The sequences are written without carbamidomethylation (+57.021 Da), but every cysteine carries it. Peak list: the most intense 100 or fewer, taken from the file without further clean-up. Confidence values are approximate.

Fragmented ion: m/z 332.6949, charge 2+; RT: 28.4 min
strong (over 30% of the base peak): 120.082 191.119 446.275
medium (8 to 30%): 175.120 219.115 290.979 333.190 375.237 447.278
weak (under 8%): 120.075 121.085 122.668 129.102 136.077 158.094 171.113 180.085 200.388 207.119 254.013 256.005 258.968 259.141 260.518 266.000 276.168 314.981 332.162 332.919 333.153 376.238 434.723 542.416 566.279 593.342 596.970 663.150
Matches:
- AFAVTR | secure
Molecular formula: C30H49N9O8; Calculated monoisotopic mass: 663.3704 Da; Precursor error: +7.3 ppm; Bonds covered: 5 of 5; Residues whose order the peaks leave open: none
Annotation: y4+ at 446.275; immonium F at 120.082; a2+ at 191.119; y4+ isotope at 447.278; y3+ at 375.237; y1+ at 175.120; b2+ at 219.115; y5+ at 593.342; y2-NH3+ at 259.141; y2+ at 276.168; y3+ isotope at 376.238; immonium F isotope at 121.085; y1-NH3+ at 158.094; int. AV at 171.113

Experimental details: Origin (species): Homo sapiens. Fragmentation | HCD.